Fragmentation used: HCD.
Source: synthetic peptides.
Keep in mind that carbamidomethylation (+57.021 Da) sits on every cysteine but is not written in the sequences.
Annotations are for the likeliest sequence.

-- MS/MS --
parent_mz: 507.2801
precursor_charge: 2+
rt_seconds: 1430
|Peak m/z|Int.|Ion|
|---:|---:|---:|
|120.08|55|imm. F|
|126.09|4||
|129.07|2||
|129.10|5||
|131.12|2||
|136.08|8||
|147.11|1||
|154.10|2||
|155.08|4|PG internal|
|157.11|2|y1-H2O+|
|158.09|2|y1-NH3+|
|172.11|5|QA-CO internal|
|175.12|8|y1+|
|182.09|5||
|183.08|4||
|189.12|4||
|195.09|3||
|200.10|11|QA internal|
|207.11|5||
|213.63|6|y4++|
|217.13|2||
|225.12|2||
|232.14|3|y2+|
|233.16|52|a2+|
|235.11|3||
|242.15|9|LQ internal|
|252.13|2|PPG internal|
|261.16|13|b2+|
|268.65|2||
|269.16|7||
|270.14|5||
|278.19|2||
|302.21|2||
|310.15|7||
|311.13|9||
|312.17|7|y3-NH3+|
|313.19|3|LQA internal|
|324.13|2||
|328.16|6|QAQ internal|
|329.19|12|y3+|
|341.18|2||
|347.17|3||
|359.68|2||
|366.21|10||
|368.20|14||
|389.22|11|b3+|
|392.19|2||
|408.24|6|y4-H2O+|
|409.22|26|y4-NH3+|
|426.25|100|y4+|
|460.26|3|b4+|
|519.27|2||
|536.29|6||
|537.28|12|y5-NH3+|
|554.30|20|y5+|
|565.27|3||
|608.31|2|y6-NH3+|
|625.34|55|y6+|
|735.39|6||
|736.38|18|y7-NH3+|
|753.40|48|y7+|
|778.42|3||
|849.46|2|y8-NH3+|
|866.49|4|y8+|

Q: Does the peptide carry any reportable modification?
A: No.

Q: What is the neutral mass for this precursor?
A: It comes to 1012.546 Da, via (m/z − 1.00728) × 2.

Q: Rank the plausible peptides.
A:
* FLQAQPPGR: 99%

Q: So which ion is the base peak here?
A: The peak at m/z 426.25 is y4+: the last 4 residues (PPGR), charge 1+.

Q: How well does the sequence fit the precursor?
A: With a calculated m/z of 507.2800, the error comes to +0.2 ppm.

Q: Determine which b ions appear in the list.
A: b2, b3 and b4.

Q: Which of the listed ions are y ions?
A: y1, y2, y3, y4, y5, y6, y7 and y8.